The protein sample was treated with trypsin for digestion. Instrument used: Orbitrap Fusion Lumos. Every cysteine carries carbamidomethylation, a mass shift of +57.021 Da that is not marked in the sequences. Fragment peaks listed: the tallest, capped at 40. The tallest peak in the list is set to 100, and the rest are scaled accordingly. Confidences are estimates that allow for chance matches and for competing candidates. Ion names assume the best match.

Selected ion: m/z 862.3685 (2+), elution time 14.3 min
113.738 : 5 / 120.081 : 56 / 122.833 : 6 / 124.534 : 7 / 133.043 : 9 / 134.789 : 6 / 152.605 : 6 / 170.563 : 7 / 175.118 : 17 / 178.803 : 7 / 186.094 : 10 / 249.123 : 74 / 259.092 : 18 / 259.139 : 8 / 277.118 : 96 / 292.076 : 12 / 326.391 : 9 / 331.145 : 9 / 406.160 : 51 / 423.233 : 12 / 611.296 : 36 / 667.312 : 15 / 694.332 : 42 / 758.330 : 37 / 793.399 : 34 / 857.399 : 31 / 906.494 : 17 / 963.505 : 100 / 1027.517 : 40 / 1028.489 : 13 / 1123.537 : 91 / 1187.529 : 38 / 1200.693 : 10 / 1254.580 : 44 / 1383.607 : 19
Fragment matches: 120.081 imm F, 133.043 imm C(cam), 175.118 y1, 249.123 a2, 259.092 internal EE, 259.139 y2-NH3, 277.118 b2, 292.076 internal MC, 331.145 internal CGL, 406.160 b3, 423.233 y3, 611.296 y5, 694.332 y6-CH4SO, 758.330 y6, 793.399 y7-CH4SO, 857.399 y7, 963.505 y9-CH4SO, 1123.537 y10-CH4SO, 1187.529 y10, 1254.580 y11-CH4SO
Putative peptide: FEEMCGLVM[Oxidation]GMFTR 98%
Mods: oxidation on M9; Theoretical neutral mass: 1722.7238 Da; Explained intensity: 82%; Cleavages seen: 8 of 13; Residues whose order the peaks leave open: F1-E2, C5-L7, G10-M11, F12-T13